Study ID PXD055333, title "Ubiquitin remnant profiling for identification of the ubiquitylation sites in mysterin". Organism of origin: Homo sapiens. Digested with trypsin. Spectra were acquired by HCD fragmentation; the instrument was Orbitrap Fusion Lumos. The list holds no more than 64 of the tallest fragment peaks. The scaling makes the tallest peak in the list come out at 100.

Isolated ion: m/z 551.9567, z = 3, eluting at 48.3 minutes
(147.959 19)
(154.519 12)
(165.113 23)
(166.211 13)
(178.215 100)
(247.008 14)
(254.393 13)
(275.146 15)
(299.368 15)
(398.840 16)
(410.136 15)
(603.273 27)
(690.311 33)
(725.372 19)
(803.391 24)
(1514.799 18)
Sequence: LGPAGNK(gg)VISPSEDR (60%)
Precursor neutral mass: 1652.848 Da
Fragment matches: [(690.311, "y6"), (603.273, "y5"), (803.391, "y7")]